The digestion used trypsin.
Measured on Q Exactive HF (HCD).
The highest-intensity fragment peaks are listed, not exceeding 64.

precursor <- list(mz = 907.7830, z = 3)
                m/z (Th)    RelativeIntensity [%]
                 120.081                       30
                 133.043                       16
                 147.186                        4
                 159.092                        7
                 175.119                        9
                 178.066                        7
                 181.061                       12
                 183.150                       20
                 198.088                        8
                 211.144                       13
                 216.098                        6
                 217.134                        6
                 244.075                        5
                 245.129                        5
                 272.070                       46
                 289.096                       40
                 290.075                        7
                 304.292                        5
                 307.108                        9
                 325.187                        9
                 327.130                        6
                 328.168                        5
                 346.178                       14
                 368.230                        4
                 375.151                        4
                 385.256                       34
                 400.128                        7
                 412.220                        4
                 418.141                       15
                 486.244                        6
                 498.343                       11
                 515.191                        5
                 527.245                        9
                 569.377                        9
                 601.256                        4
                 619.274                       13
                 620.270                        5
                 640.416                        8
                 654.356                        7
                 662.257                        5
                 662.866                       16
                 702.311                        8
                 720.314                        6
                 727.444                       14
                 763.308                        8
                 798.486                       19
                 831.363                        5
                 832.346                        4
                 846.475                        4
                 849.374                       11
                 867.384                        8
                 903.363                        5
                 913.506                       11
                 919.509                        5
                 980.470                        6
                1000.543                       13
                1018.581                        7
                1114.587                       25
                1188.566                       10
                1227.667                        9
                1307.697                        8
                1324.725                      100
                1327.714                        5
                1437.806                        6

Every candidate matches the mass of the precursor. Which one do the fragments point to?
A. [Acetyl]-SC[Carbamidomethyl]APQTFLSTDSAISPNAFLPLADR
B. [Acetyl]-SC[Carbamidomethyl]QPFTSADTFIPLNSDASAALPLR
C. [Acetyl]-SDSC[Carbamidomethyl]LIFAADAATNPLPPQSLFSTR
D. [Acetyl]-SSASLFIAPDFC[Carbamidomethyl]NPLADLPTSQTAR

B.

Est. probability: 99%
Ions assigned: 175.119 is y1+ | 385.256 is y3+ | 498.343 is y4+ | 569.377 is y5+ | 640.416 is y6+ | 727.444 is y7+ | 798.486 is y8+ | 913.506 is y9+ | 1000.543 is y10+ | 1114.587 is y11+ | 1227.667 is y12+ | 1324.725 is y13+ | 662.866 is y13++ | 1437.806 is y14+ | 418.141 is b3+ | 515.191 is b4+ | 662.257 is b5+ | 763.308 is b6+ | 368.230 is y3-NH3+ | 1307.697 is y13-NH3+ | 654.356 is y13-NH3++ | 272.070 is b2-H2O+ | 400.128 is b3-H2O+ | 903.363 is b8-H2O+ | 183.150 is internal IP-CO | 211.144 is internal IP | 217.134 is internal PF-CO | 245.129 is internal PF | 289.096 is internal C[Carbamidomethyl]Q | 325.187 is internal PLN | 328.168 is internal PFT-H2O | 346.178 is internal PFT | 375.151 is internal TSAD | 412.220 is internal PLNS | 527.245 is internal PLNSD | 619.274 is internal PFTSAD | 120.081 is immonium F | 133.043 is immonium C(cam)